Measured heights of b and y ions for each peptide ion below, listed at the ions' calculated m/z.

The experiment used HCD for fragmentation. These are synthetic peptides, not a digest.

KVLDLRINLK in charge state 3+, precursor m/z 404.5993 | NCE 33
147.113 32 y1
228.171 4 b2
260.197 9 y2
341.255 2 b3
363.237 2 b6++
374.240 4 y3
378.758 100 y6++
436.272 5 y7++
456.282 9 b4
476.801 4 b8++
487.324 4 y4
492.814 34 y8++
542.348 30 y9++
643.425 4 y5
756.509 13 y6
871.536 25 y7
952.594 2 b8
984.620 9 y8

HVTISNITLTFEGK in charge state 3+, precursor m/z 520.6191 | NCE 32
147.113 4 y1
204.134 26 y2
237.135 36 b2
269.653 2 b5++
333.177 21 y3
338.182 14 b3
347.692 2 y6++
383.216 4 b7++
398.216 3 y7++
433.740 14 b8++
451.266 22 b4
480.245 32 y4
538.298 15 b5
540.806 1 b10++
581.293 78 y5
652.341 100 b6
694.377 68 y6
765.425 22 b7
795.425 86 y7
866.473 5 b8
908.509 4 y8

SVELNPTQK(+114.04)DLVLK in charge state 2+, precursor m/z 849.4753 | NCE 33
147.113 16 y1
187.108 75 b2
260.197 22 y2
316.150 87 b3
359.265 8 y3
429.234 16 b4
472.349 11 y4
529.814 3 y8++
543.277 6 b5
578.340 37 y9++
587.376 13 y5
635.362 5 y10++
829.514 15 y6
957.573 8 y7
1058.620 13 y8
1155.673 100 y9
1226.601 2 b10
1269.716 28 y10
1382.800 6 y11
1511.843 4 y12

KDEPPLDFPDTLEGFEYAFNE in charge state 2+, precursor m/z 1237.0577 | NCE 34
148.060 11 y1
244.129 13 b2
262.103 69 y2
373.172 44 b3
409.172 40 y3
470.225 12 b4
480.209 16 y4
628.296 11 b11++
643.272 12 y5
680.361 39 b6
684.838 7 b12++
749.359 26 b13++
777.870 39 b14++
795.388 83 b7
851.404 28 b15++
915.925 34 b16++
942.457 100 b8
976.405 4 y8
997.457 11 b17++
1032.975 10 b18++
1154.536 10 b10
1255.584 10 b11
1368.668 11 b12
1497.711 6 b13

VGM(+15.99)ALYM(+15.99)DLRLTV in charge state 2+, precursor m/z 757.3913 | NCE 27
157.097 5 b2
219.134 10 y2
304.133 37 b3
332.218 5 y3
375.170 40 b4
488.254 34 b5
488.319 25 y4
591.786 22 b10++
601.403 31 y5
648.328 12 b11++
651.317 12 b6
679.346 9 y11++
698.852 19 b12++
707.857 10 y12++
716.430 24 y6
798.352 5 b7
863.466 41 y7
913.379 5 b8
1026.529 100 y8
1139.613 30 y9
1182.565 7 b10
1210.650 31 y10
1295.649 3 b11
1414.707 3 y12

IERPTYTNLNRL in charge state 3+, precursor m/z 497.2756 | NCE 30
243.134 19 b2
258.169 4 y4++
288.203 5 y2
299.171 8 b5++
365.714 3 y6++
380.703 8 b6++
399.235 13 b3
402.246 74 y3
431.227 14 b7++
488.248 7 b8++
515.330 71 y4
597.336 66 b5
624.346 32 y10++
629.373 100 y5
679.862 20 b11++
688.868 65 y11++
730.421 41 y6
760.399 56 b6
861.446 14 b7
893.484 4 y7
975.489 19 b8

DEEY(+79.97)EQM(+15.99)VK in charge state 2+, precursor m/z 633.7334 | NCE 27
147.113 26 y1
245.077 100 b2
246.181 19 y2
374.119 32 b3
393.217 26 y3
511.699 56 y7++
521.275 30 y4
576.220 5 y8++
617.149 15 b4
650.318 47 y5
746.192 7 b5
874.250 6 b6
893.347 84 y6
1021.286 6 b7
1022.390 81 y7

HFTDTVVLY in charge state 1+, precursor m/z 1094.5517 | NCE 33
285.135 100 b2
295.165 2 y2
386.182 16 b3
501.209 34 b4
602.257 35 b5
701.325 63 b6
800.394 56 b7
913.478 19 b8

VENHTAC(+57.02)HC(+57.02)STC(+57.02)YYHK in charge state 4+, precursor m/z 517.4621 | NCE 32
147.113 62 y1
229.118 67 b2
284.172 97 y2
305.653 15 y4++
385.668 13 y5++
399.491 10 b10+++
419.171 10 y9+++
447.235 57 y3
475.201 18 b8++
480.220 10 b4
529.876 13 y12+++
555.216 20 b9++
559.723 41 y8++
575.562 38 y13+++
598.732 10 b10++
610.298 74 y4
613.577 56 y14+++
628.253 38 y9++
649.256 31 b11++
656.591 100 y15+++
708.268 33 y10++
729.271 10 b12++
743.787 38 y11++
770.329 59 y5
794.310 85 y12++
812.336 20 b7
862.840 20 y13++
871.377 34 y6
958.409 75 y7
1118.439 44 y8